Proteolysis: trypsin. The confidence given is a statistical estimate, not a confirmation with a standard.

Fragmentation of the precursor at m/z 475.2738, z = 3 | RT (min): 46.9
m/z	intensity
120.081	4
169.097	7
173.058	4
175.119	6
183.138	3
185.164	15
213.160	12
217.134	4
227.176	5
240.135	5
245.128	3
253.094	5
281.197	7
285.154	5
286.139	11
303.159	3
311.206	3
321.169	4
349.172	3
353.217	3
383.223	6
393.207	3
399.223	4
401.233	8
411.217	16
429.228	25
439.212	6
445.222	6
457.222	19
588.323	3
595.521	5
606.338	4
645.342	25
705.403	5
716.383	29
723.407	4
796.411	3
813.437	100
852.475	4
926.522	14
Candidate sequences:
1) GDLLVLPAGIYHR | confident, 99%
Calculated mass: 1422.7983 Da
Explained intensity: 59%
Bond coverage: 9 of 12
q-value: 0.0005
Order not shown by the fragments: G1-D2, I10-H12
Matched peaks: {"y7": 813.437, "y6": 716.383, "y5": 645.342, "internal-LV-CO": 185.164, "y8": 926.522, "internal-LV": 213.160, "b3": 286.139, "internal-PA": 169.097, "y1": 175.119, "internal-LL": 227.176, "b4": 399.223, "b2": 173.058, "y4": 588.323, "y7-NH3": 796.411}